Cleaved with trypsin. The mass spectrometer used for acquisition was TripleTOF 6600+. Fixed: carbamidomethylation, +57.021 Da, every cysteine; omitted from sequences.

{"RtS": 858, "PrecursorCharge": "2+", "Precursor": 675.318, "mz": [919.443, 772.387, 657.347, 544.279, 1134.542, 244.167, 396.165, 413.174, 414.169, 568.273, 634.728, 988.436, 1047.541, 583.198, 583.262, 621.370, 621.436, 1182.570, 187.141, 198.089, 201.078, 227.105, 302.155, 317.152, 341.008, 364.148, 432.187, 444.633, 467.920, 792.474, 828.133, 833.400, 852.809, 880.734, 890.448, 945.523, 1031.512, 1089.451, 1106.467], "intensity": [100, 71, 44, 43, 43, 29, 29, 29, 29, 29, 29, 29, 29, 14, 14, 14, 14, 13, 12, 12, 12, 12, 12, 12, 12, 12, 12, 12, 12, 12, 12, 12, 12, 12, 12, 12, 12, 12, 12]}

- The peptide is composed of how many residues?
  A total of 13 residues.

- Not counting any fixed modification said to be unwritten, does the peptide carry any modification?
  No, none to report.

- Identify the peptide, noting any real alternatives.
  GSASQFDLADNPK (very strong, 99%)

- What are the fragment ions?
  {"198.09": "b3-H2O", "244.17": "y2", "413.17": "b5-H2O", "414.17": "b5-NH3", "544.28": "y5", "657.35": "y6", "772.39": "y7", "919.44": "y8", "1089.45": "b11-NH3", "1106.47": "b11", "1134.54": "y10"}

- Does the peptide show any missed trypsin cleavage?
  Zero missed sites.

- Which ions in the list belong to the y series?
  y2, y5, y6, y7, y8 and y10.